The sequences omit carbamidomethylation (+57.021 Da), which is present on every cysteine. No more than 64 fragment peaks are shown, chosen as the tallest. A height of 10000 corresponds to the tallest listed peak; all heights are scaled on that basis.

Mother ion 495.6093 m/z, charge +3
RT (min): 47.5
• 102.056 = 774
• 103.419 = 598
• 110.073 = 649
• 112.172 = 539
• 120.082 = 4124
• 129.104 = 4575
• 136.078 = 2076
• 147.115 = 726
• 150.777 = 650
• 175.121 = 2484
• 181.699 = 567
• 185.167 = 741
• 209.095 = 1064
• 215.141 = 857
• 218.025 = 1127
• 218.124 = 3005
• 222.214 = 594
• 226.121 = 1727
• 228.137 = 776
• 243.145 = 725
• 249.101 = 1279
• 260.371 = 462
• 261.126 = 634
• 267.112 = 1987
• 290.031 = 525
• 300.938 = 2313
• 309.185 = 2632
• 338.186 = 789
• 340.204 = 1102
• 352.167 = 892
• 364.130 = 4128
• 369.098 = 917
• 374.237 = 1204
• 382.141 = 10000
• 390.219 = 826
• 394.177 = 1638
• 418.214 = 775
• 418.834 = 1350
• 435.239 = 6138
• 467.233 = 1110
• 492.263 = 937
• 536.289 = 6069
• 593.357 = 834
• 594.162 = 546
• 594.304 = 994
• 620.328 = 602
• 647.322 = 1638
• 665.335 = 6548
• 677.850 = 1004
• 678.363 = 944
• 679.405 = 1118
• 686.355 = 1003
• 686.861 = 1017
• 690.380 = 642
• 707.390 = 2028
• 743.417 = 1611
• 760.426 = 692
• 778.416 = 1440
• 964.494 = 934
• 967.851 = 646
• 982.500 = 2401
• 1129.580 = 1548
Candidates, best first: {"INKFGFIETPYR": "99%"}
Elemental formula: C71H105N17O18; Calculated monoisotopic mass: 1483.7823 Da; Precursor error: +16.0 ppm; Cleavages seen: 10 of 11; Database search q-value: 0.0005; Precursor neutral mass: 1483.806 Da; Order not shown by the fragments: G5-F6
Peaks accounted for:
• 102.056 = 774 [immonium E]
• 103.419 = 598 [?]
• 110.073 = 649 [?]
• 112.172 = 539 [?]
• 120.082 = 4124 [immonium F]
• 129.104 = 4575 [?]
• 136.078 = 2076 [immonium Y]
• 147.115 = 726 [?]
• 150.777 = 650 [?]
• 175.121 = 2484 [y1]
• 181.699 = 567 [?]
• 185.167 = 741 [?]
• 209.095 = 1064 [?]
• 215.141 = 857 [?]
• 218.025 = 1127 [?]
• 218.124 = 3005 [y3²⁺]
• 222.214 = 594 [?]
• 226.121 = 1727 [?]
• 228.137 = 776 [b2]
• 243.145 = 725 [int. NK]
• 249.101 = 1279 [?]
• 260.371 = 462 [?]
• 261.126 = 634 [int. PY]
• 267.112 = 1987 [?]
• 290.031 = 525 [?]
• 300.938 = 2313 [?]
• 309.185 = 2632 [?]
• 338.186 = 789 [y2]
• 340.204 = 1102 [?]
• 352.167 = 892 [int. FGF]
• 364.130 = 4128 [?]
• 369.098 = 917 [?]
• 374.237 = 1204 [?]
• 382.141 = 10000 [?]
• 390.219 = 826 [int. NKF]
• 394.177 = 1638 [?]
• 418.214 = 775 [y3-NH3]
• 418.834 = 1350 [?]
• 435.239 = 6138 [y3]
• 467.233 = 1110 [?]
• 492.263 = 937 [?]
• 536.289 = 6069 [y4]
• 593.357 = 834 [?]
• 594.162 = 546 [?]
• 594.304 = 994 [?]
• 620.328 = 602 [y10-H2O²⁺]
• 647.322 = 1638 [y5-H2O]
• 665.335 = 6548 [y5]
• 677.850 = 1004 [y11-NH3²⁺]
• 678.363 = 944 [?]
• 679.405 = 1118 [a6]
• 686.355 = 1003 [y11²⁺]
• 686.861 = 1017 [y11²⁺+i]
• 690.380 = 642 [?]
• 707.390 = 2028 [b6]
• 743.417 = 1611 [?]
• 760.426 = 692 [?]
• 778.416 = 1440 [y6]
• 964.494 = 934 [y8-H2O]
• 967.851 = 646 [?]
• 982.500 = 2401 [y8]
• 1129.580 = 1548 [y9]

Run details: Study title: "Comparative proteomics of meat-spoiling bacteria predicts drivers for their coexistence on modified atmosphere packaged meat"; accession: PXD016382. Digestion protease: trypsin. Mass spectrometer Q Exactive HF-X, fragmentation HCD.